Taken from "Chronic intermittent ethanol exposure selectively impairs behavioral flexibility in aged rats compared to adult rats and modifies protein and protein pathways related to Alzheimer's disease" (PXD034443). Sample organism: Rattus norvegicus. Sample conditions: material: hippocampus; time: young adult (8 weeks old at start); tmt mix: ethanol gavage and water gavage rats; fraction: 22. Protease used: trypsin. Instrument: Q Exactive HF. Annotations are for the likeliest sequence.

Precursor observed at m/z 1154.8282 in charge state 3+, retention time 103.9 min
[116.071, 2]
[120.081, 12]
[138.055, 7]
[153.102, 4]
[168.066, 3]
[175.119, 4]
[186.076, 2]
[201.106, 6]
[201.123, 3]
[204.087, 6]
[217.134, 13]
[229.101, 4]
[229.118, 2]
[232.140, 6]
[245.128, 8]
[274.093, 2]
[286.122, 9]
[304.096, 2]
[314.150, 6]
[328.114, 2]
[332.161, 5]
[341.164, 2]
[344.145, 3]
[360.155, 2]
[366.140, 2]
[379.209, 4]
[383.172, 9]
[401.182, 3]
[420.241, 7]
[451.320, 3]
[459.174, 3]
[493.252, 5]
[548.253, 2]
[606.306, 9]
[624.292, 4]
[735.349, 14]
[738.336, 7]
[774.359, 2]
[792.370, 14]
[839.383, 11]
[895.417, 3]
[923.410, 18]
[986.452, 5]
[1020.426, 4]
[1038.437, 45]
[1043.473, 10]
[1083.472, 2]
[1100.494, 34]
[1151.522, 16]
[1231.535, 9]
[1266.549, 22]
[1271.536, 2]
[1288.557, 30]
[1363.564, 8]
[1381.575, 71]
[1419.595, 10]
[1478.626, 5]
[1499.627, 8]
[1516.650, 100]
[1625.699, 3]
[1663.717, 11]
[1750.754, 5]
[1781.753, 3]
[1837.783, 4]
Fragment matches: y14 = 1516.650, b10 = 1381.575, b7 = 1038.437, y10 = 1100.494, y12 = 1288.557, b9 = 1266.549, b6 = 923.410, b8 = 1151.522, b5 = 792.370, b4 = 735.349, int PF-CO = 217.134, imm. F = 120.081, y15 = 1663.717, y7 = 839.383, y13 = 1419.595, y9 = 1043.473, y11 = 1231.535, b3 = 606.306, int PMG = 286.122, y14-NH3 = 1499.627, b10-H2O = 1363.564, int PF = 245.128, b1 = 420.241, y6 = 738.336, int PFS-H2O = 314.150, y2 = 232.140, int PM-CO = 201.106, y16 = 1750.754, y8 = 986.452, int PFS = 332.161, y4 = 493.252, b11 = 1478.626, b7-H2O = 1020.426, y5 = 624.292, y3 = 379.209, int PM = 229.101, y17 = 1837.783, y1 = 175.119, a6 = 895.417, int DID = 344.145, b12 = 1625.699, int DI-CO = 201.123, int DIDD = 459.174, b14-H2O = 1781.753, y10-NH3 = 1083.472, y12-NH3 = 1271.536, b5-H2O = 774.359, int DDP = 328.114, int DI = 229.118, int DPF = 360.155, int GMD = 304.096
Interpretation: [TMTpro]-N[Deamidated]GEEGMDIDDPFSSFPMGMGGFTNMNFGR
Estimated confidence: 0.99
Precursor mass error: -0.2 ppm | Matched intensity: 93% | Cleavages seen: 27 of 28 | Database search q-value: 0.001 | Residues whose order the peaks leave open: G2-E3